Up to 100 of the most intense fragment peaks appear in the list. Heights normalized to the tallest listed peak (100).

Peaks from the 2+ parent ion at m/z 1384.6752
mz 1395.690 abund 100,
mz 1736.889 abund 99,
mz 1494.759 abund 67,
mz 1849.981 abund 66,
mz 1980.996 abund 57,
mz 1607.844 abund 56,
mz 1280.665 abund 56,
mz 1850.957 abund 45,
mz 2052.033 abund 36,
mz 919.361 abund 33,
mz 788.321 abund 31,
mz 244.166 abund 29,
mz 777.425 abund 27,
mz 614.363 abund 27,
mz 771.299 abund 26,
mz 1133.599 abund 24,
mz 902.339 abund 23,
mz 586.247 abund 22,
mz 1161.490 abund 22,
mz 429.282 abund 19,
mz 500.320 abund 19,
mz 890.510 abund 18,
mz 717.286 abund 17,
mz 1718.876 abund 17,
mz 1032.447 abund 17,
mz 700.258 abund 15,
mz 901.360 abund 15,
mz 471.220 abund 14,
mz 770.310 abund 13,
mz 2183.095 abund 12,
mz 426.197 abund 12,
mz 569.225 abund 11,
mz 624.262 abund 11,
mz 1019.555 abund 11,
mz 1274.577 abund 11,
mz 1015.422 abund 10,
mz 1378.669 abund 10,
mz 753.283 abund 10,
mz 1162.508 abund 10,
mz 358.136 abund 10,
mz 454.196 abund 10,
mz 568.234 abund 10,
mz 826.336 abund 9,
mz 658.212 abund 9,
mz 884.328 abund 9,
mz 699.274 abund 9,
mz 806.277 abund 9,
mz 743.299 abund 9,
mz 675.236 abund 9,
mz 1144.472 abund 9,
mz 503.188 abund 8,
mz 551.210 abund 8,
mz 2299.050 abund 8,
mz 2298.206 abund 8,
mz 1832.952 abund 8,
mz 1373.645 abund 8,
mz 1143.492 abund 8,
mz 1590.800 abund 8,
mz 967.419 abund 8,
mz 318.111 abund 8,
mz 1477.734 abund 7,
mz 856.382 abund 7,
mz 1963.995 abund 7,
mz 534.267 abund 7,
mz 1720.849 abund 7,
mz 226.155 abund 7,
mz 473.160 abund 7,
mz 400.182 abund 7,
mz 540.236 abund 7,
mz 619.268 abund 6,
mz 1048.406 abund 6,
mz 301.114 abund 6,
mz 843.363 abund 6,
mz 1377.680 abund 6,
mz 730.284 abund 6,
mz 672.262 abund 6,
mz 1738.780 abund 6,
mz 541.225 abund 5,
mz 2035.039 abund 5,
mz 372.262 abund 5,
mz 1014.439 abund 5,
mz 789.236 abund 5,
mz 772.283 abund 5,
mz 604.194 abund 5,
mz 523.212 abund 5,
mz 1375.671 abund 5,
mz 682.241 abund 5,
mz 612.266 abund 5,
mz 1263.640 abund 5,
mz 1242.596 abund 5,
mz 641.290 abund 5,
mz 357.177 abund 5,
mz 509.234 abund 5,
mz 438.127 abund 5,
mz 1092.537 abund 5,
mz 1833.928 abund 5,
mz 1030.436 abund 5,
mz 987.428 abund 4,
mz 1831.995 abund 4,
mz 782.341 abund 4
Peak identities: 244.166 y2 +PK | 372.262 y3 +K | 429.282 y4 +G | 500.320 y5 +A | 614.363 y6 +N | 777.425 y7 +Y | 890.510 y8 +L | 1019.555 y9 +E | 1133.599 y10 +N | 1280.665 y11 +F | 1395.690 y12 +D | 1494.759 y13 +V | 1607.844 y14 +L | 1736.889 y15 +E | 1849.981 y16 +I | 1980.996 y17 +M | 2052.033 y18 +A | 2183.095 y19 +M | 400.182 b4 | 471.220 b5 +A | 586.247 b6 +D | 717.286 b7 +M | 788.321 b8 +A | 919.361 b9 +M | 1032.447 b10 +I | 1161.490 b11 +E | 1274.577 b12 +L | 1373.645 b13 +V | 226.155 y2-H2O | 1263.640 y11-NH3 | 1377.680 y12-H2O | 1378.669 y12-NH3 | 1477.734 y13-NH3 | 1718.876 y15-H2O | 1832.952 y16-NH3 | 1963.995 y17-NH3 | 2035.039 y18-NH3 | 454.196 b5-NH3 | 568.234 b6-H2O | 569.225 b6-NH3 | 699.274 b7-H2O | 700.258 b7-NH3 | 770.310 b8-H2O | 771.299 b8-NH3 | 901.360 b9-H2O | 902.339 b9-NH3 | 1014.439 b10-H2O | 1015.422 b10-NH3 | 1143.492 b11-H2O | 1144.472 b11-NH3 | 1375.671 parent-H2O(2+) | 301.114 internal DNA | 318.111 internal ADM | 357.177 internal NEL | 358.136 internal GDNA
Matches: {"LGDNADMAMIELVDFNELYNAGKPK": "75%", "LGDNADMAMIELVDFNEIYNAGKPK": "15%"}
The I/L forms fit the peaks equally well.

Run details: The specimen is from Maribacter sp. MAR_2009_72. Sample conditions: strain: MAR_2009_72 (DSM 29384); material: cells; medium: HaHa_100V with 0.3 g/L casamino acids; treatment: galactose; dose: 2 g/L; time: harvest at OD600 0.25. Digestion was done with trypsin. Spectra were acquired by HCD fragmentation; the instrument was Q Exactive HF.